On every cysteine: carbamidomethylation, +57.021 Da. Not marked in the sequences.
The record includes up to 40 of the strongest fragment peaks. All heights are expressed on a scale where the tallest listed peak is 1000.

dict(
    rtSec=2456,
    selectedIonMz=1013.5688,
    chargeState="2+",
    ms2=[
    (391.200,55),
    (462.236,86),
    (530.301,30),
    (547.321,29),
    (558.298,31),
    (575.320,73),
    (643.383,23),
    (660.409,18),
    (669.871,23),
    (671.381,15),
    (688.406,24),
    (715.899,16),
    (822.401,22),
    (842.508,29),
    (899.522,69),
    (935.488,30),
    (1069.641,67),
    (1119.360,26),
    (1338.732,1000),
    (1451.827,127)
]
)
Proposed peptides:
* YNIALLPGDGIGPEVISVAK - high, 90%
Modified residues: none; Molecular formula: C93H152N22O28; Theoretical neutral mass: 2025.1146 Da; Explained intensity: 90%; Backbone bonds with an ion: 7 of 19; Measured neutral mass: 2025.123 Da
Fragment matches: 391.200 b(3); 462.236 b(4); 558.298 b(5)-NH3; 575.320 b(5); 660.409 a(6); 669.871 y(14)++; 671.381 b(6)-NH3; 688.406 b(6); 842.508 y(8); 899.522 y(9); 1069.641 y(11); 1338.732 y(14); 1451.827 y(15)

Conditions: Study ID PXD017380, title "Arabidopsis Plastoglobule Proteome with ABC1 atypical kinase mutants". Sampled organism(s): Arabidopsis thaliana. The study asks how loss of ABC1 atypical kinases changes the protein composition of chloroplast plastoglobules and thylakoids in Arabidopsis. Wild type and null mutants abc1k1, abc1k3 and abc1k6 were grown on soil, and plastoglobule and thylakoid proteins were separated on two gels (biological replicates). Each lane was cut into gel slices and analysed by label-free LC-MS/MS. Thylakoids pelleted from leaf homogenate; plastoglobules released by sonication and floated on sucrose, lyophilized; SDS-PAGE, lanes cut into 7 or 9 slices, in-gel trypsin digestion; label-free nano-LC-MS/MS on Q Exactive. Peptides were generated by digestion with trypsin. Data were collected on Q Exactive.